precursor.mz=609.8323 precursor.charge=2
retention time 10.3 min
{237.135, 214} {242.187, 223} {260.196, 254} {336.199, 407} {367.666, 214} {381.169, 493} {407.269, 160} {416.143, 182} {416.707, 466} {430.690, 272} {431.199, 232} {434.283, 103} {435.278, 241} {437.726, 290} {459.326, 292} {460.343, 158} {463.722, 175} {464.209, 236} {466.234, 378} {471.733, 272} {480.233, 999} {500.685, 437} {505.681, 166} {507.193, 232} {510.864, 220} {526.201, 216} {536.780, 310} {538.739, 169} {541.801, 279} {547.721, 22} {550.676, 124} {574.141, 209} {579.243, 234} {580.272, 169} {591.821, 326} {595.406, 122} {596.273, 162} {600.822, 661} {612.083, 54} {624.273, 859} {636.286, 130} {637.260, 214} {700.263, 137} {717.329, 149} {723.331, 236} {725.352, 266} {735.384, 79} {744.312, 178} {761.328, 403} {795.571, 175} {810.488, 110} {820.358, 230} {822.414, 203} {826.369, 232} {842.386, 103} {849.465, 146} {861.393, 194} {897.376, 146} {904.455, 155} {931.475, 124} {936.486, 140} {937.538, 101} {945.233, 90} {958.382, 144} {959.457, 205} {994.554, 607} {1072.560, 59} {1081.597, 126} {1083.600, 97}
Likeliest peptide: HSGQDVHVVLK
Match probability: 99%
Could also be: none found
Chemical formula: C53H87N17O16 | Mass error: -1.3 ppm | Backbone bonds with an ion: 7 of 10 | Species: Bos taurus | Observed mass: 1217.650 Da | Residues whose order the peaks leave open: Q4-V6
What each peak is: b9++ = 480.233 | b6 = 624.273 | precursor-H2O++ = 600.822 | y9 = 994.554 | b7++ = 381.169 | int. VHV = 336.199 | b7 = 761.328 | b10++ = 536.780 | b9-NH3++ = 471.733 | y2 = 260.196 | b5-H2O = 507.193 | y2-H2O = 242.187 | b9 = 959.457 | b7-NH3 = 744.312 | a6 = 596.273 | y10 = 1081.597 | a9 = 931.475 | b8-H2O = 842.386 | y8 = 937.538 | b10 = 1072.560

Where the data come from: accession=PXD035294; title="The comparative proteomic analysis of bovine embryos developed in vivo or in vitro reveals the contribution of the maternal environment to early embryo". The sample material stems from Bos taurus. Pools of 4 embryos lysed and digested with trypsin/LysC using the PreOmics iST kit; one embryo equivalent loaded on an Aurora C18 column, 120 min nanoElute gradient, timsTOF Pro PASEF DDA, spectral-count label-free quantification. Sample conditions: material: pool of 4 embryos; time: 8-12 cell stage. Peptides were generated by digestion with trypsin. Measurements were performed with timsTOF as the instrument.